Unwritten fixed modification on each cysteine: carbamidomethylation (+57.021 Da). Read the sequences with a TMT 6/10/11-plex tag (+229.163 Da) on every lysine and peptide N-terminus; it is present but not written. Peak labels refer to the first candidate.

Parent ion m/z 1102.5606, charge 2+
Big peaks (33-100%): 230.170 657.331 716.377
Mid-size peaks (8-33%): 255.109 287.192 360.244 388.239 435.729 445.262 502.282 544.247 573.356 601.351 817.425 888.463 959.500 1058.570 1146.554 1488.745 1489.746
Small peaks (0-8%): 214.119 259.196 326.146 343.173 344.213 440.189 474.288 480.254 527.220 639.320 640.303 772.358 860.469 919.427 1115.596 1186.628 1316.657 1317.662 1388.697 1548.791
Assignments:
| m/z | ion |
|---|---|
| 214.12 | int(GGV) |
| 230.17 | cleaved tag |
| 255.11 | y2-17 |
| 259.20 | a1 |
| 287.19 | b1 |
| 326.15 | y3-17 |
| 343.17 | y3 |
| 360.24 | a2 |
| 388.24 | b2 |
| 440.19 | y4-17 |
| 445.26 | b3 |
| 474.29 | a4 |
| 502.28 | b4 |
| 527.22 | y5-17 |
| 544.25 | y5 |
| 573.36 | a5 |
| 601.35 | b5 |
| 639.32 | y6-18 |
| 640.30 | y6-17 |
| 657.33 | y6 |
| 716.38 | b6 |
| 772.36 | y7 |
| 817.43 | b7 |
| 860.47 | a8 |
| 888.46 | b8 |
| 919.43 | y8 |
| 959.50 | b9 |
| 1058.57 | b10 |
| 1115.60 | b11 |
| 1146.55 | y11 |
| 1186.63 | b12 |
| 1316.66 | y13 |
| 1317.66 | y13 13C |
| 1488.75 | y15 |
| 1489.75 | y15 13C |
Ranked matches: {"GTGGVDTAAVGAVFDISNAD(-18.01)R": "80%"}
Observed mass: 2203.107 Da

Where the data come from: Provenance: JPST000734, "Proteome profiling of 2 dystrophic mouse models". Derived from Mus musculus. Sample conditions: strain: C57BL/6 background; material: tibialis anterior muscle; health: mixed: healthy and Duchenne muscular dystrophy models; time: 16 weeks of age; multiplexed genotypes: wild type, mdx, mdx52 (3 mice each); fraction: IEF fraction 16. Peptides were generated by digestion with trypsin. Fragment spectra were generated by HCD and measured on Q Exactive.